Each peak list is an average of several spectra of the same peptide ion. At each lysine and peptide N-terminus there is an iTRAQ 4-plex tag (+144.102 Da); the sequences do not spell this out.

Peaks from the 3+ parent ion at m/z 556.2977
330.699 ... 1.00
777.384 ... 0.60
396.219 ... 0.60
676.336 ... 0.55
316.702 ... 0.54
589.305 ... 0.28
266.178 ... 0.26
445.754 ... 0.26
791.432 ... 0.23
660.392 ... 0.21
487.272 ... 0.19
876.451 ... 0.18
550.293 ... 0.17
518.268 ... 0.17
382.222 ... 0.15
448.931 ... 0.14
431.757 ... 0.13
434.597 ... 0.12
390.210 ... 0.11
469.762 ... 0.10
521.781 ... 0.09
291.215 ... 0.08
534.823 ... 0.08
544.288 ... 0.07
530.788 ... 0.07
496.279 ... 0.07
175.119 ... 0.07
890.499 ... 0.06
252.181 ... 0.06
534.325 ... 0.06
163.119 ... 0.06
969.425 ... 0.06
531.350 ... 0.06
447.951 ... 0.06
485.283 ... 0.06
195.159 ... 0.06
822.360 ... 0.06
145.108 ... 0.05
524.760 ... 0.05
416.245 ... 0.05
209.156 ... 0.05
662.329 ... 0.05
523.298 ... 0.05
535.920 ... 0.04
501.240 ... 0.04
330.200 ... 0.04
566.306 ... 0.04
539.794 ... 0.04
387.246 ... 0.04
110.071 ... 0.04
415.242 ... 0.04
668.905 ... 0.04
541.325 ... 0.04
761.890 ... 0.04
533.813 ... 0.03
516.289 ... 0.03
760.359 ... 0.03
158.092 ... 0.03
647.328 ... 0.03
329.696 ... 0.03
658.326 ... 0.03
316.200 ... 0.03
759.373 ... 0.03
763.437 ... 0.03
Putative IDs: {"KNEMVTSAQTNR": "99%"}
PTMs: only the fixed ones
Formula: C62[13C]6H119N21[15N]2O23S
Intensity explained: 68%
Matched peaks:
175.119  y1+
390.210  y3+
518.268  y4+
589.305  y5+
676.336  y6+
777.384  y7+
876.451  y8+
209.156  b1++
531.350  b2+
266.178  b2++
660.392  b3+
330.699  b3++
791.432  b4+
396.219  b4++
890.499  b5+
445.754  b5++
496.279  b6++
539.794  b7++
158.092  y1-NH3+
501.240  y4-NH3+
658.326  y6-H2O+
759.373  y7-H2O+
760.359  y7-NH3+
487.272  b6-H2O++
530.788  b7-H2O++
566.306  b8-H2O++
763.437  a4+
550.293  precursor-H2O+++
145.108  intact tag

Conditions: The sample under study is from Plasmodium falciparum. The peptide ions were fragmented by HCD.